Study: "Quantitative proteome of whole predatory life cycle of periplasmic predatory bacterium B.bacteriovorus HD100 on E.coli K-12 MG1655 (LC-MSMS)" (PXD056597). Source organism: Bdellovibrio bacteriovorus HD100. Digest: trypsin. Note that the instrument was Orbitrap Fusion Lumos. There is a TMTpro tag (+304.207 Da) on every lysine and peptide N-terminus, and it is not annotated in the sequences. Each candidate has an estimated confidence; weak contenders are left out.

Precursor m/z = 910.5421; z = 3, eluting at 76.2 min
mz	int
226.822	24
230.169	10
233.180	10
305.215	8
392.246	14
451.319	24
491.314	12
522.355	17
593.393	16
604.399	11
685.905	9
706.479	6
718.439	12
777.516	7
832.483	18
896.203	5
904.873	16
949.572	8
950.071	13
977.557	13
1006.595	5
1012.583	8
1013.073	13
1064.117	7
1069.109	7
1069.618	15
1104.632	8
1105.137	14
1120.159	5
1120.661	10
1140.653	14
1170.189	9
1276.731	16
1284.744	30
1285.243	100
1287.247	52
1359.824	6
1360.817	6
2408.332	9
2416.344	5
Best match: SVLNNPSVVRPVTVGEALAAK
Reliability: secure
Modified residues: only the fixed ones | Formula: C109[13C]14H211N29[15N]4O35 | Theoretical neutral mass: 2728.6096 Da | Species: Bdellovibrio bacteriovorus
Fragment ions:
mz,ion
305.215,tag ion
392.246,b1+
451.319,y1+
491.314,b2+
522.355,y2+
593.393,y3+
604.399,b3+
685.905,b10++
706.479,y4+
718.439,b4+
777.516,y5+
832.483,b5+
904.873,precursor-NH3+++
949.572,y16++
950.071,y16++ M+1
1006.595,y17++
1012.583,b17++
1069.109,b18++
1069.618,b18++ M+1
1104.632,b19++
1105.137,b19++ M+1
1120.159,y19++
1120.661,y19++ M+1
1359.824,y11+
1360.817,y11+ M+1